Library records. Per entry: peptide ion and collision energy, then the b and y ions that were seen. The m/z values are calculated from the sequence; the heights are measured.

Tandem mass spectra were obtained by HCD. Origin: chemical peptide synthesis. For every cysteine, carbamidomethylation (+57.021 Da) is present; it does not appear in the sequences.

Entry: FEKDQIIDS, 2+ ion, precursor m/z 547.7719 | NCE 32
- {277.118, 57} "b2"
- {324.653, 8} "b5++"
- {334.161, 11} "y3"
- {405.213, 18} "b3"
- {520.240, 46} "b4"
- {648.299, 100} "b5"
- {690.330, 11} "y6"
- {761.383, 59} "b6"
- {818.425, 85} "y7"
- {947.468, 27} "y8"

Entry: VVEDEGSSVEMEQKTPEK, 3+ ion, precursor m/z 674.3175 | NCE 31
- {147.113, 27} "y1"
- {187.108, 3} "y3++"
- {199.144, 93} "b2"
- {276.155, 7} "y2"
- {328.187, 5} "b3"
- {373.208, 91} "y3"
- {430.230, 5} "y7++"
- {443.214, 4} "b4"
- {474.256, 36} "y4"
- {495.750, 5} "y8++"
- {560.271, 6} "y9++"
- {572.256, 2} "b5"
- {602.351, 14} "y5"
- {609.805, 6} "y10++"
- {653.321, 15} "y11++"
- {696.837, 14} "y12++"
- {725.348, 41} "y13++"
- {730.409, 20} "y6"
- {789.869, 36} "y14++"
- {803.342, 2} "b8"
- {847.383, 46} "y15++"
- {859.452, 21} "y7"
- {902.410, 2} "b9"
- {911.904, 100} "y16++"
- {961.438, 21} "y17++"
- {990.492, 35} "y8"
- {1031.453, 2} "b10"
- {1119.535, 46} "y9"
- {1218.604, 13} "y10"
- {1305.635, 17} "y11"
- {1392.667, 5} "y12"
- {1449.689, 8} "y13"

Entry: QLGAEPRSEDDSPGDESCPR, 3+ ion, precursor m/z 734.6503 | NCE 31
- {175.119, 2} "y1"
- {242.150, 11} "b2"
- {272.172, 7} "y2"
- {299.171, 2} "b3"
- {432.202, 4} "y3"
- {459.193, 65} "y8++"
- {502.709, 6} "y9++"
- {519.234, 16} "y4"
- {648.277, 21} "y5"
- {763.304, 9} "y6"
- {820.325, 33} "y7"
- {842.358, 5} "b16++"
- {852.350, 57} "y15++"
- {916.871, 9} "y16++"
- {917.378, 44} "y8"
- {952.390, 7} "y17++"
- {980.901, 100} "y18++"
- {1004.410, 19} "y9"
- {1037.443, 11} "y19++"
- {1119.437, 9} "y10"
- {1285.566, 2} "b12"

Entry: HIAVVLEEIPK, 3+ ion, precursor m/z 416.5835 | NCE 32
- {147.113, 16} "y1"
- {244.166, 100} "y2"
- {251.150, 32} "b2"
- {322.187, 30} "b3"
- {357.250, 8} "y3"
- {421.256, 63} "b4"
- {486.292, 8} "y4"
- {520.324, 32} "b5"
- {615.335, 19} "y5"
- {633.408, 3} "b6"
- {728.419, 10} "y6"
- {762.451, 1} "b7"